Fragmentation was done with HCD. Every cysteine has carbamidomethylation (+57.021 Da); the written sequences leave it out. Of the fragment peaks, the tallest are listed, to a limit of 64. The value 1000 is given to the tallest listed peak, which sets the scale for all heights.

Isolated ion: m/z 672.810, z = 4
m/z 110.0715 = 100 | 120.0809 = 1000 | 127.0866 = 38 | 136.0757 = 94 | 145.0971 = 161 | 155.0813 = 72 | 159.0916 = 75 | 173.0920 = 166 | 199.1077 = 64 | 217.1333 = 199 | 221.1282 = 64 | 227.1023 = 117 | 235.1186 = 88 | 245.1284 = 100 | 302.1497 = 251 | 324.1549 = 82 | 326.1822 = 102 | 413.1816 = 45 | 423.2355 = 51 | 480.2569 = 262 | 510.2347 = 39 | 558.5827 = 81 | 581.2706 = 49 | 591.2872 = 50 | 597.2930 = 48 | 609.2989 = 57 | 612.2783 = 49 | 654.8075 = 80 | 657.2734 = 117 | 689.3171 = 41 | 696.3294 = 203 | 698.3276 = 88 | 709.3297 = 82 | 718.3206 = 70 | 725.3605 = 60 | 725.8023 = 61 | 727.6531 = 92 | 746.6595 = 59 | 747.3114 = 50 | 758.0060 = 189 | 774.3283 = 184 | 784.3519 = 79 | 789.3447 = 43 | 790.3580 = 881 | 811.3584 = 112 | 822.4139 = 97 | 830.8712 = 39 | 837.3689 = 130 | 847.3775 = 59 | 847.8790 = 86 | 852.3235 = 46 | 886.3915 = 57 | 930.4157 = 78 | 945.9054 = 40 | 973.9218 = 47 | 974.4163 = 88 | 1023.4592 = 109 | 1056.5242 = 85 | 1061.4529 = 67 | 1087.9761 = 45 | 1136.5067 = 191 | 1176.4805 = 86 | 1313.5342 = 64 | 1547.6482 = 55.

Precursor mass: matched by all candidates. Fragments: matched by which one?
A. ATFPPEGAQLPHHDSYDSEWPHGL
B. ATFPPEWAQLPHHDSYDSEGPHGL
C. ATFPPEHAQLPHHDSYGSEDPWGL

Which one? B, ATFPPEWAQLPHHDSYDSEGPHGL.

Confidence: confident
Peak labels: 326.1822 [y3+]; 423.2355 [y4+]; 480.2569 [y5+]; 609.2989 [y6+]; 696.3294 [y7+]; 811.3584 [y8+]; 974.4163 [y9+]; 1061.4529 [y10+]; 1176.4805 [y11+]; 1313.5342 [y12+]; 657.2734 [y12++]; 725.8023 [y13++]; 1547.6482 [y14+]; 774.3283 [y14++]; 830.8712 [y15++]; 930.4157 [y17++]; 1023.4592 [y18++]; 1087.9761 [y19++]; 1136.5067 [y20++]; 758.0060 [y20+++]; 790.3580 [y21+++]; 173.0920 [b2+]; 591.2872 [y6-H2O+]; 886.3915 [y16-NH3++]; 155.0813 [b2-H2O+]; 302.1497 [b3-H2O+]; 145.0971 [a2+]; 199.1077 [internal PE-CO]; 217.1333 [internal FP-CO]; 227.1023 [internal PE]; 235.1186 [internal PH]; 245.1284 [internal FP]; 324.1549 [internal PPE]; 413.1816 [internal PEW]; 510.2347 [internal PPEW]; 581.2706 [internal PPEWA]; 612.2783 [internal PEWAQ]; 709.3297 [internal PPEWAQ]; 725.3605 [internal PEWAQL]; 110.0715 [immonium H]; 120.0809 [immonium F]; 136.0757 [immonium Y]; 159.0916 [immonium W]